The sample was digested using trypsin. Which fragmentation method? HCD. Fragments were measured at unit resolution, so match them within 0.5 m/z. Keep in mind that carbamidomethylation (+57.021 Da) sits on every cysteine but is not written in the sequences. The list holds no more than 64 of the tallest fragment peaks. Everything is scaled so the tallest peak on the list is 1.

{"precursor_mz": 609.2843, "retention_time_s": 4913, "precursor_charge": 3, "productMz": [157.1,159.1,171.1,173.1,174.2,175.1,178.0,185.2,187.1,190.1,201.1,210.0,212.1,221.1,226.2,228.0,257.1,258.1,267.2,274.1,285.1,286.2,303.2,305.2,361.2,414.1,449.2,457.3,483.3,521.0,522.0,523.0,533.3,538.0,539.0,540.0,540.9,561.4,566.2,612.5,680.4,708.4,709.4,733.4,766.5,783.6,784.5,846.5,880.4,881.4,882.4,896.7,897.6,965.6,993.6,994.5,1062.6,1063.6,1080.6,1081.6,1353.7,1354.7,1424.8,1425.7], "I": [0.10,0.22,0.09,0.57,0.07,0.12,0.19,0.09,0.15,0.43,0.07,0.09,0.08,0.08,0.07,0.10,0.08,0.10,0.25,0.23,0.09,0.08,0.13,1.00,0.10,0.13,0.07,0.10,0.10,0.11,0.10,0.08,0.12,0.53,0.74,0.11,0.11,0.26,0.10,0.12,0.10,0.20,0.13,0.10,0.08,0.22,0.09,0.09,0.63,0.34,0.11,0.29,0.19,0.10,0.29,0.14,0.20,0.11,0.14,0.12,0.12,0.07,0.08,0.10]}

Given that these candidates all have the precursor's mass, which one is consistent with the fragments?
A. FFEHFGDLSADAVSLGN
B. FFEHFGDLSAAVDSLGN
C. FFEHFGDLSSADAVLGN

Answer: C (FFEHFGDLSSADAVLGN). b and y ions with a match: 9 for A, 9 for B and 11 for C.

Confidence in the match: near certain
Fragment annotation: 173.1 y(2)-NH3; 190.1 y(2); 267.2 a(2); 303.2 y(3); 533.3 a(4); 561.4 b(4); 680.4 a(5); 708.4 b(5); 766.5 y(15)++; 880.4 b(7); 881.4 b(7) 13C; 993.6 b(8); 994.5 b(8) 13C; 1062.6 b(9)-H2O; 1063.6 b(9)-H2O 13C; 1080.6 b(9); 1353.7 b(12); 1354.7 b(12) 13C; 1424.8 b(13)